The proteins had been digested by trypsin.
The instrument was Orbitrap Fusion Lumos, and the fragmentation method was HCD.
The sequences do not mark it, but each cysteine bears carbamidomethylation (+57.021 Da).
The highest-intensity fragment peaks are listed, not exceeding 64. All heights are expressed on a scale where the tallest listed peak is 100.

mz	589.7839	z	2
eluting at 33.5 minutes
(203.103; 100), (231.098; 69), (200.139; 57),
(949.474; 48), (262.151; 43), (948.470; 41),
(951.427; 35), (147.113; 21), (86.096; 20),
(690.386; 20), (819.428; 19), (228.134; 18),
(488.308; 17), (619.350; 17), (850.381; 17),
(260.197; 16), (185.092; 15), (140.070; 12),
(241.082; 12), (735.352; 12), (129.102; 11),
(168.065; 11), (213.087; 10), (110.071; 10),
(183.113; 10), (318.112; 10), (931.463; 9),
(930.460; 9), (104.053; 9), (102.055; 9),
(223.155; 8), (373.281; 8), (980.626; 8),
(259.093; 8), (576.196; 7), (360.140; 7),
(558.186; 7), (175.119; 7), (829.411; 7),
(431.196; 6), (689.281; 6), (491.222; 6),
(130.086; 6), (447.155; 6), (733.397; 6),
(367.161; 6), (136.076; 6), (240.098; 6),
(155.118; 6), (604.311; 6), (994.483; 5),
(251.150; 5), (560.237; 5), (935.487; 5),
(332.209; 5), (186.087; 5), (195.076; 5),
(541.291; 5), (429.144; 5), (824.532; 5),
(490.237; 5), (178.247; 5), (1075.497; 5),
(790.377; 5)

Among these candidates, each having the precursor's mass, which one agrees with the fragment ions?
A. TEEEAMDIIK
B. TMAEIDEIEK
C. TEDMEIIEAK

(A)

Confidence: firm
Labelled peaks:
86.096	immonium L/I
102.055	immonium E
104.053	immonium M
129.102	y1-18
130.086	y1-17
147.113	y1
203.103	a2
213.087	b2-18
231.098	b2
241.082	EE-18 internal
259.093	EE internal
260.197	y2
318.112	AMD internal
360.140	b3
373.281	y3
431.196	AMDI internal
447.155	EAMD internal
488.308	y4
619.350	y5
690.386	y6
819.428	y7
930.460	y8-18
931.463	y8-18+i
948.470	y8
949.474	y8+i